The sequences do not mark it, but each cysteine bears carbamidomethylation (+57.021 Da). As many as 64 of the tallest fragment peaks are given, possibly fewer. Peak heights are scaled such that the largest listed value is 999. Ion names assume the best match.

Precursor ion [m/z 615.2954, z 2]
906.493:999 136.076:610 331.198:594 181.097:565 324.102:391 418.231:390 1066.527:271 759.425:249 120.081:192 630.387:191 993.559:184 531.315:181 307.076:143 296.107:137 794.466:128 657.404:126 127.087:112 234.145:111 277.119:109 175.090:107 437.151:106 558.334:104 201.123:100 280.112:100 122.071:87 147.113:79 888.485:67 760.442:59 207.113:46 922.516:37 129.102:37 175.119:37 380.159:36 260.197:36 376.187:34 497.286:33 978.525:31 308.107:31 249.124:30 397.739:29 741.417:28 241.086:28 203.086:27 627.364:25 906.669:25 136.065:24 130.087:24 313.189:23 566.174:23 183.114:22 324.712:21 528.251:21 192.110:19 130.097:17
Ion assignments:
120.08 Imm-F
129.10 y1-H2O
130.09 y1-NH3
136.08 Imm-Y
147.11 y1
183.11 int LS-H2O
201.12 int LS
234.15 y2
249.12 int FE-CO
277.12 int FE
280.11 int CF-CO
296.11 a2
308.11 int CF
313.19 y3-H2O
324.10 b2
331.20 y3
376.19 int FEV
418.23 y4
437.15 int CFE
531.32 y5
630.39 y6
741.42 y7-H2O
759.43 y7
888.49 y8-H2O
906.49 y8
1066.53 y9
Match: YCFEVLSPSK, probability 0.99
PTMs: only the fixed ones; Molecular formula: C56H84N12O17S; Mass error: -2.9 ppm; Intensity explained: 71%; Cleavages seen: 9 of 9; Neutral mass: 1228.576 Da; Order not fixed by the main ion series: none

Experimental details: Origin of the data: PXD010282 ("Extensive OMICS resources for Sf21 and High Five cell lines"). Species in the dataset: Spodoptera frugiperda and Trichoplusia ni. Conditions of this sample: strain: High Five; material: cells; extract: tryptic peptides, high pH reversed-phase prefractionated; method: MaxQuant Andromeda peak list, HCD FTMS. The peptides come from proteins digested with trypsin. Fragments with a clear isotope pattern were recalculated as singly charged ions.